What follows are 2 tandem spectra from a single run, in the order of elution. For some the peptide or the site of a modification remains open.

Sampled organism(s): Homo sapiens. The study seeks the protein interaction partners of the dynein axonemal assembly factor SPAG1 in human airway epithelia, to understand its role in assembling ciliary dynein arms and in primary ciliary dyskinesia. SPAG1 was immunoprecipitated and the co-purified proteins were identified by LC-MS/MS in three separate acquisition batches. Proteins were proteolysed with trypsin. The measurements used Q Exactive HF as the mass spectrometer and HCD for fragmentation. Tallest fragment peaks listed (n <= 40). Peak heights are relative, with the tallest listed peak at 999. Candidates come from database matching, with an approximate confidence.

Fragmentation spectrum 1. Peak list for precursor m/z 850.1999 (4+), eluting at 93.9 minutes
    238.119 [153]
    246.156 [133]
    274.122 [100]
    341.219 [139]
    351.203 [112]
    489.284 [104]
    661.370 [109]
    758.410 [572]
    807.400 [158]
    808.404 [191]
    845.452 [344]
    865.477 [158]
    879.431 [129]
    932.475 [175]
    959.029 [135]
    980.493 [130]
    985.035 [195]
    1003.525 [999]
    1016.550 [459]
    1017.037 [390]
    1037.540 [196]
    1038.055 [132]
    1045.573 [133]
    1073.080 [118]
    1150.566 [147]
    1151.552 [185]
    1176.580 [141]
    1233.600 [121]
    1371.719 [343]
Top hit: KYSEFLPSMQSAQGLITQVDKLSEDIDLLK isolated at M+1 [possible, 60%]; other [possible, 40%]
Peak annotations: 758.410 (y13++), 845.452 (y7), 1371.719 (y25++), 932.475 (y8), 865.477 (y15++), 1176.580 (b21++), 1045.573 (y9), 351.203 (a3)

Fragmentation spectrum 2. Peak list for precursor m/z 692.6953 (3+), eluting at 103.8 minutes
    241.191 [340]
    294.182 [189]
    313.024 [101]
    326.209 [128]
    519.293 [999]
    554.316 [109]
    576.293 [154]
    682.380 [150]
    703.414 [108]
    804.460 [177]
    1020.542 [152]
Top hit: (ac)-IIGLDQVAGM(ox)SETALPGAFK [possible, 40%]; other [possible, 60%]
Peak annotations: 519.293 (y5), 241.191 (a2), 294.182 (y2), 804.460 (y8), 1020.542 (y10), 682.380 (b6), 326.209 (b3), 554.316 (b5), 703.414 (y7)